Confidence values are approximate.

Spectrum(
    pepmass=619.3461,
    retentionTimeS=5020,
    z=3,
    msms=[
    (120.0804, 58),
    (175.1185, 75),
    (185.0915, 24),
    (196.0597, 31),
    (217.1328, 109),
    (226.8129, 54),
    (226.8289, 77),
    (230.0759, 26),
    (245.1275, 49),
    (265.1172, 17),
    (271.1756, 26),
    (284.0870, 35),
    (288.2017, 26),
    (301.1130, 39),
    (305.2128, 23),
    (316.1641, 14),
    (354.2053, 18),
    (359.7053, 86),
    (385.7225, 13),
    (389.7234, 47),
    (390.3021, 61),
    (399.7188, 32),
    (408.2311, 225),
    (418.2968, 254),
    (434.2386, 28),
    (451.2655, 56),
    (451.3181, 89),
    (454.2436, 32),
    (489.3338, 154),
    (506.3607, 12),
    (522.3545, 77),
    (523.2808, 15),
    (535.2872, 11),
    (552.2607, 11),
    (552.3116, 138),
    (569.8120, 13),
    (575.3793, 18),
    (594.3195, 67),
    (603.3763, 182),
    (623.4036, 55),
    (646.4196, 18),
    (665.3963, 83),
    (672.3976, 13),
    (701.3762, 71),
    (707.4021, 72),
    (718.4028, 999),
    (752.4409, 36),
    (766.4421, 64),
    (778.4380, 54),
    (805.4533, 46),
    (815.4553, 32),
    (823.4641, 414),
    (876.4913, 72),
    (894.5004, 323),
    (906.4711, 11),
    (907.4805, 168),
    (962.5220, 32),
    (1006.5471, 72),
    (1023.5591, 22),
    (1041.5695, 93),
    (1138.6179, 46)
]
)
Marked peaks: 175.1185 y1 | 288.2017 y2 | 451.2655 y3 | 552.3116 y4 | 665.3963 y5 | 766.4421 y6 | 823.4641 y7 | 894.5004 y8 | 1041.5695 y9 | 1138.6179 y10 | 569.8120 y10(2+) | 418.2968 b1 | 489.3338 b2 | 603.3763 b3 | 718.4028 b4 | 815.4553 b5 | 962.5220 b6 | 271.1756 y2-NH3 | 434.2386 y3-NH3 | 535.2872 y4-NH3 | 805.4533 y7-H2O | 876.4913 y8-H2O | 1023.5591 y9-H2O | 701.3762 b4-NH3 | 390.3021 a1 | 575.3793 a3 | 217.1328 internal PF-CO | 230.0759 internal ND | 245.1275 internal PF | 265.1172 internal TY | 301.1130 internal AND | 316.1641 internal PFA | 120.0804 imm(F) | 305.2128 tag ion
Matches:
  [+304.2071]-IANDPFAGTLTYIR, firm
Precursor mass error: +0.0 ppm
Intensity explained: 72%
Bonds covered: 13 of 13
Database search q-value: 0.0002

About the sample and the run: Sample source (organism): Bdellovibrio bacteriovorus HD100. Sample details: strain: HD100 and K-12 MG1655; material: cell pellet; genotype: wild type; medium: Ca/HEPES buffer. Protein digestion was performed with trypsin. The data come from Orbitrap Fusion Lumos.